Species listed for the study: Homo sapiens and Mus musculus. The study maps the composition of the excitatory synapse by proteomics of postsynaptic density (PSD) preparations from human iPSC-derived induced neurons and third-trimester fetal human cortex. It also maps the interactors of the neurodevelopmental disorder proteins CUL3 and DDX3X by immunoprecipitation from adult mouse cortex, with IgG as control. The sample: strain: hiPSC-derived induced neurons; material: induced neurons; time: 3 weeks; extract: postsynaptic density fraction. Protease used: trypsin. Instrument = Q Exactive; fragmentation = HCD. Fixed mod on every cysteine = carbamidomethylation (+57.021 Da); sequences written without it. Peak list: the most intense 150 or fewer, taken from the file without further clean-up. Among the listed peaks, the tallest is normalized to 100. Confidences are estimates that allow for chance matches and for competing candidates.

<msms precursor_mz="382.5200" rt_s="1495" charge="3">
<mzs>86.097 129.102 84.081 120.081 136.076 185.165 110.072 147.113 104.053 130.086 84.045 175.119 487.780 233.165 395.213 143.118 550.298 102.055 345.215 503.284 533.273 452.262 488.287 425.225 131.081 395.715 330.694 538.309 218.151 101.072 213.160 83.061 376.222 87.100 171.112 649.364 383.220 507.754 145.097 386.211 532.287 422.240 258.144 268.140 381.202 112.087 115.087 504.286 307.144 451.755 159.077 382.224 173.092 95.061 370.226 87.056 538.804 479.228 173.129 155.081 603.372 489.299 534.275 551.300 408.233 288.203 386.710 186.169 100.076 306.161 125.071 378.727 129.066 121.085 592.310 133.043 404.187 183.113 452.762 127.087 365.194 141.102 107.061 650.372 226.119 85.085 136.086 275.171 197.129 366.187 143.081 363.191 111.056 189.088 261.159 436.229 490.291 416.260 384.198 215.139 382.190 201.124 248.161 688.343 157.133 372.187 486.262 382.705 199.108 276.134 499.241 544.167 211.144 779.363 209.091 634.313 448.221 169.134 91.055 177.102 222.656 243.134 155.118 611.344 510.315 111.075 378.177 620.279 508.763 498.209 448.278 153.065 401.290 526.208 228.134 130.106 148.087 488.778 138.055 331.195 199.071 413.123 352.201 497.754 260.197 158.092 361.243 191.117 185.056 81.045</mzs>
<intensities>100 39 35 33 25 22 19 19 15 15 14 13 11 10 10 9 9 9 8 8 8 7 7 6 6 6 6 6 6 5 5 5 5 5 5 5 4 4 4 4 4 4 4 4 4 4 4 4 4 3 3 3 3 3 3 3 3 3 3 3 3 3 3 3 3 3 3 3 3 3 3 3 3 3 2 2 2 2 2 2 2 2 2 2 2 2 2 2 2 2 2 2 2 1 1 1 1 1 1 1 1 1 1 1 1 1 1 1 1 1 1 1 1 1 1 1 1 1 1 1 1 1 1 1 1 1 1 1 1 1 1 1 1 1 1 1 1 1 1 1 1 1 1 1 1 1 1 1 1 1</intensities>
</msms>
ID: MCDHLISAAK
How sure: high, 99%
Alternative assignments: -
PTMs: only the fixed ones
Theoretical neutral mass: 1144.5369 Da
Mass error: +1.1 ppm
Bond coverage: 8 of 9
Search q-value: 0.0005
Observed mass: 1144.538 Da
Residues whose order the peaks leave open: C2-D3
Assigned peaks:
  147.113 y1
  218.151 y2
  145.097 y3++
  376.222 y4
  489.299 y5
  370.226 y7++
  507.754 y9++
  544.167 b4
  129.102 y1-H2O
  130.086 y1-NH3
  201.124 y2-NH3
  499.241 y9-NH3++
  413.123 int. CDH
  526.208 int. CDHL
  84.081 immonium K-NH3
  86.097 immonium L/I
  104.053 immonium M
  110.072 immonium H
  133.043 immonium C(cam)
  85.085 immonium K-NH3 iso1
  87.100 immonium L/I iso1
  111.075 immonium H iso1
  130.106 y1-H2O iso1